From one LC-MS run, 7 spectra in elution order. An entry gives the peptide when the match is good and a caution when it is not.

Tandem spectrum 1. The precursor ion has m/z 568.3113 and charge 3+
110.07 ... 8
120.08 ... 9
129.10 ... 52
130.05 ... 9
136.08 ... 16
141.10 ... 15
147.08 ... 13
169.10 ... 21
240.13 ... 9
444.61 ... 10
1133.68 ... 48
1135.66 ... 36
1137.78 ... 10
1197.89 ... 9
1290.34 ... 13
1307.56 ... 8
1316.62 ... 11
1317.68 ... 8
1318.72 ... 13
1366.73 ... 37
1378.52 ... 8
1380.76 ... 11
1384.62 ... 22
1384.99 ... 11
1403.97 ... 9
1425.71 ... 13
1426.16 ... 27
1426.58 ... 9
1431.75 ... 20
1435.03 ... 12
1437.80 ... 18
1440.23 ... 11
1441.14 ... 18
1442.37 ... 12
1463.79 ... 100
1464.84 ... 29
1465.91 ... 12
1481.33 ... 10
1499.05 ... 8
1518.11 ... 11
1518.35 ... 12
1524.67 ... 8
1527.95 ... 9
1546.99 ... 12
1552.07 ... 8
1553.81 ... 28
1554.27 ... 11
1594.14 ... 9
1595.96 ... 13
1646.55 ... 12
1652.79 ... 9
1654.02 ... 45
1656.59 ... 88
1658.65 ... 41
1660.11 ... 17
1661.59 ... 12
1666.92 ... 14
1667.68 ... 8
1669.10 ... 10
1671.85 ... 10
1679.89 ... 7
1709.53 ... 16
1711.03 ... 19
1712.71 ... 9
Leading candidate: not identified

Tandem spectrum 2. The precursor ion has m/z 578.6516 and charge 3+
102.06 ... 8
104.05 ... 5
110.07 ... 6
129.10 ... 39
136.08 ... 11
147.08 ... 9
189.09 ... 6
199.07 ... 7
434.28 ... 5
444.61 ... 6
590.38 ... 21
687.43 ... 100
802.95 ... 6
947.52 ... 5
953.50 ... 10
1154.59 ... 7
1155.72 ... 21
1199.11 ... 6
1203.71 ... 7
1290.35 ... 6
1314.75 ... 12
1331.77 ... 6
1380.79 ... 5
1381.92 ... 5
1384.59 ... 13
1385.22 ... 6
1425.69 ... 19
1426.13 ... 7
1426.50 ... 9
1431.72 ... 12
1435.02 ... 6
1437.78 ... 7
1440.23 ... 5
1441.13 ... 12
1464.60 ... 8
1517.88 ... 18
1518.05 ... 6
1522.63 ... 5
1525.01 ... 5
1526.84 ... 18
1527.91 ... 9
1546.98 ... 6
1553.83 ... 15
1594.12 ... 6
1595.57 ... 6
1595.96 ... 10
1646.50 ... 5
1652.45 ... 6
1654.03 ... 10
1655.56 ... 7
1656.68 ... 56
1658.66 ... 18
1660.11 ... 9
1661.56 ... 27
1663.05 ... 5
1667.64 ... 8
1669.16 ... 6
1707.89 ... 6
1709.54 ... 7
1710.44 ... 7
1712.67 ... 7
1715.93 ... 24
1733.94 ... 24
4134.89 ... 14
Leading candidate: ESSVQKKEMPGVLRF-(amid)
Confidence: almost certain
Identified fragments:
687.43 → y6+
1733.94 → p+
590.38 → y5+
1517.88 → y13+
1314.75 → y11-NH3+
102.06 → a1+
1203.71 → y10+
199.07 → b2-H2O+
1331.77 → y11+
802.95 → y14++
189.09 → a2+
947.52 → y8+
104.05 → immonium M

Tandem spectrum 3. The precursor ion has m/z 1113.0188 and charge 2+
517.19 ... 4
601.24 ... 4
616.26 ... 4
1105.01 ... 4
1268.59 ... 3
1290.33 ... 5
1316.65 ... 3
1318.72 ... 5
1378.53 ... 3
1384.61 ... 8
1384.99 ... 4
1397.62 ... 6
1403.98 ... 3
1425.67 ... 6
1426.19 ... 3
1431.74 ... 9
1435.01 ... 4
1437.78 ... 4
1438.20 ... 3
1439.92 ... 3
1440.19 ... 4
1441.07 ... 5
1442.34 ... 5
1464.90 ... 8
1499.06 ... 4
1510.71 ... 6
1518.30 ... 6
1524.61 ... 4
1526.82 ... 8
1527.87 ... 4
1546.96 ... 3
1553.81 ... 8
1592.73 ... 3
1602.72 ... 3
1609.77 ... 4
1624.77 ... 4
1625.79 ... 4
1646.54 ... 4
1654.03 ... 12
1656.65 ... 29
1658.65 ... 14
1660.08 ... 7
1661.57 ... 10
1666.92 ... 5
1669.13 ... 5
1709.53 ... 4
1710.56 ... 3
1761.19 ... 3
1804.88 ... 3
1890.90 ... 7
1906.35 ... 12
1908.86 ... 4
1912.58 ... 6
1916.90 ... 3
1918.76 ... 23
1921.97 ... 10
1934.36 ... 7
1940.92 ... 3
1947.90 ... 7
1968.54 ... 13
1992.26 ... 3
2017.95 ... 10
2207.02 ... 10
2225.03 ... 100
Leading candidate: SAGDADVVIEARSGPQAHEGAGM
Confidence: highly likely
Identified fragments:
2225.03 → p+
1947.90 → b20+
1890.90 → b19+
1510.71 → y15+
1397.62 → y14+
1609.77 → y16+
601.24 → y6+
616.26 → b7+
517.19 → b6+
1268.59 → y13+

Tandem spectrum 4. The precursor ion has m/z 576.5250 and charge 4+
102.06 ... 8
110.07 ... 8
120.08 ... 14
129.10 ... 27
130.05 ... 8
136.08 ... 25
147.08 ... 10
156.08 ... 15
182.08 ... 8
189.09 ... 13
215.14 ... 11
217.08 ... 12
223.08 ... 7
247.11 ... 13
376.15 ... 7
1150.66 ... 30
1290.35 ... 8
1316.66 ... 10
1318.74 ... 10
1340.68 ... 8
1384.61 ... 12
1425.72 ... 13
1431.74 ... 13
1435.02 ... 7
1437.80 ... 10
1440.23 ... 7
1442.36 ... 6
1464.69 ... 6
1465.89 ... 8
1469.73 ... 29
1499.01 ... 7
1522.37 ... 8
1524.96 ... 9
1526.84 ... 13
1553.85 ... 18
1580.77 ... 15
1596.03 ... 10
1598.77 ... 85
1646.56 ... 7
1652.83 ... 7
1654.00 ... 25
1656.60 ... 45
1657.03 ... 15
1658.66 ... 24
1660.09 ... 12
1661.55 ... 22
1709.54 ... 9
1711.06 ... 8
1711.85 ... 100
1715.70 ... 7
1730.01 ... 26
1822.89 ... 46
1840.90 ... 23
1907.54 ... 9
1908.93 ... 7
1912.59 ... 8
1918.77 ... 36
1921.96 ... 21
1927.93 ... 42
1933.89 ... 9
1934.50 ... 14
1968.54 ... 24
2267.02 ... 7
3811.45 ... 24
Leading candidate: (pyro)-QYTSELEEDEKRGGARAMLH
Confidence: highly likely
Identified fragments:
1711.85 → y15+
1598.77 → y14+
1822.89 → y16-H2O+
1927.93 → y17+
1469.73 → y13+
136.08 → immonium Y
1840.90 → y16+
156.08 → y1+
1580.77 → y14-H2O+
247.11 → a2+
1340.68 → y12+
110.07 → immonium H
102.06 → immonium E
376.15 → b3+

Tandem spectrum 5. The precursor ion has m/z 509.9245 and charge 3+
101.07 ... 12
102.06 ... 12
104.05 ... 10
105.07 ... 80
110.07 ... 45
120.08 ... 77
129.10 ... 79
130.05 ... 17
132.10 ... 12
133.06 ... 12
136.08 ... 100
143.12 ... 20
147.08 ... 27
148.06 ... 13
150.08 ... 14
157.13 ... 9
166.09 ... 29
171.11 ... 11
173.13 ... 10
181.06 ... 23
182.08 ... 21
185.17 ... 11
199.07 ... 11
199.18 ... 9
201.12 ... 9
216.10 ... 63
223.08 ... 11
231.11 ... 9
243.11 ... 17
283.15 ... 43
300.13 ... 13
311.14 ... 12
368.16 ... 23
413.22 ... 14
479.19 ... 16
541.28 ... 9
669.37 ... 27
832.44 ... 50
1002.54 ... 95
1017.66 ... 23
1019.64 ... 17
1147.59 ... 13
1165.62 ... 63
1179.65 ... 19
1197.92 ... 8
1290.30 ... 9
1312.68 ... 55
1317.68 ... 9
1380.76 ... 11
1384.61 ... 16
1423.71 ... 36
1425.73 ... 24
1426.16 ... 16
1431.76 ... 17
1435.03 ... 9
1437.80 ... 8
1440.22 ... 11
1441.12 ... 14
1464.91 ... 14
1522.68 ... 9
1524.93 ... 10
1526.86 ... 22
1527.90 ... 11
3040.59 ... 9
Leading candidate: SQFYGLYKQLGHS
Confidence: almost certain
Identified fragments:
136.08 → immonium Y
1002.54 → y9+
120.08 → immonium F
1165.62 → y10+
216.10 → b2+
1312.68 → y11+
832.44 → y7+
110.07 → immonium H
283.15 → internal FY-CO
1423.71 → y12-NH3+
669.37 → y6+
368.16 → internal FYG
143.12 → internal GL-CO
243.11 → y2+
413.22 → y4+
300.13 → y3+
1147.59 → y10-H2O+
311.14 → internal FY
101.07 → immonium Q
171.11 → internal GL
199.07 → b2-NH3+
541.28 → y5+

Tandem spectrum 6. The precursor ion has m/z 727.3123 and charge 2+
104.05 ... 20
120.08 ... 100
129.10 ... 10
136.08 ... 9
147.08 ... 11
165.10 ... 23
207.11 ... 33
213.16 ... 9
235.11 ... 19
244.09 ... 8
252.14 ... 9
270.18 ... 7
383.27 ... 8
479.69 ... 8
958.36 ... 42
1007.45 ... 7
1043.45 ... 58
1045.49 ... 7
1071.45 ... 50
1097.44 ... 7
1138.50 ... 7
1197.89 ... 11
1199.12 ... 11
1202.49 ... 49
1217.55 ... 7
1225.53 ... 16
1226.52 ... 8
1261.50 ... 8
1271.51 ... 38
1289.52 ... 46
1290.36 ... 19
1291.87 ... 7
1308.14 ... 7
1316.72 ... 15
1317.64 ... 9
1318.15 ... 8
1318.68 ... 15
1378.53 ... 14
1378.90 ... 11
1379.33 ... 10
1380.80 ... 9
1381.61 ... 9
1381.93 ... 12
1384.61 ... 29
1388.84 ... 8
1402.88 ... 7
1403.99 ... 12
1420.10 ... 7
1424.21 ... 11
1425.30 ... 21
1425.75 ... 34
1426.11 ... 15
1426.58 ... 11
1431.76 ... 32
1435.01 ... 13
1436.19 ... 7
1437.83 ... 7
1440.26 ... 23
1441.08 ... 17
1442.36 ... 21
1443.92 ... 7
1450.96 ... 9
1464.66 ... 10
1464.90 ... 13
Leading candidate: SSSM(ox)YDRDIMSF-(amid)
Confidence: highly likely
Identified fragments:
120.08 → immonium F
1043.45 → a9+
1071.45 → b9+
1202.49 → b10+
1289.52 → b11+
958.36 → b8+
1271.51 → b11-H2O+
165.10 → y1+
104.05 → immonium M
147.08 → a2+
136.08 → immonium Y
252.14 → y2+
244.09 → b3-H2O+
479.69 → b8++
1138.50 → b10-CH4SO+
1007.45 → b9-CH4SO+

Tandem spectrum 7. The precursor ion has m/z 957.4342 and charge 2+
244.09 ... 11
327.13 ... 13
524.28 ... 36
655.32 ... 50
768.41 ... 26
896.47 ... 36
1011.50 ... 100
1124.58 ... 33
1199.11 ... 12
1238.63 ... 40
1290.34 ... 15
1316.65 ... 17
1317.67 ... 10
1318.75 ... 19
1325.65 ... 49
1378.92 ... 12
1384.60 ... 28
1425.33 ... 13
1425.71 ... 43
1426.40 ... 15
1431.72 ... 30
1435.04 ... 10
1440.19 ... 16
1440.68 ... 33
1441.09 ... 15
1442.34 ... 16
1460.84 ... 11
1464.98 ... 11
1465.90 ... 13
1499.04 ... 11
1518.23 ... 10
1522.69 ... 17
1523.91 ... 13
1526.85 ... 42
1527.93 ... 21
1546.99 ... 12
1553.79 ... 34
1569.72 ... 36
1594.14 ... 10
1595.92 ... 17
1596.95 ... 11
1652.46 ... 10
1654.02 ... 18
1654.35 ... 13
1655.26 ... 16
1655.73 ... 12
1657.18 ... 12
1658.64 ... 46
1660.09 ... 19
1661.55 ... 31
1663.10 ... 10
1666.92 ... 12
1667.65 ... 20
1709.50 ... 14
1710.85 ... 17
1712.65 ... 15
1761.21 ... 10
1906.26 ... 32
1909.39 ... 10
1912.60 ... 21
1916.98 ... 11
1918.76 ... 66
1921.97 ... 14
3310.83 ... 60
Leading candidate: ADGTEDSNIDQLMSRVY
Confidence: almost certain
Identified fragments:
1011.50 → y8+
655.32 → y5+
1325.65 → y11+
1238.63 → y10+
524.28 → y4+
896.47 → y7+
1569.72 → y13+
1440.68 → y12+
1124.58 → y9+
768.41 → y6+
327.13 → b4-H2O+
244.09 → b3+

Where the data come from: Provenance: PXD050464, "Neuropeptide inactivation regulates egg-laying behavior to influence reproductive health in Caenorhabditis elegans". Species: Caenorhabditis elegans. The sample: material: whole worms (adult hermaphrodites); time: day 2 adult; extract: acidified methanol, hexane delipidated, size-exclusion >700 Da, C18 desalted (endogenous peptides). The peptides were measured without protease digestion. Recorded on Q Exactive.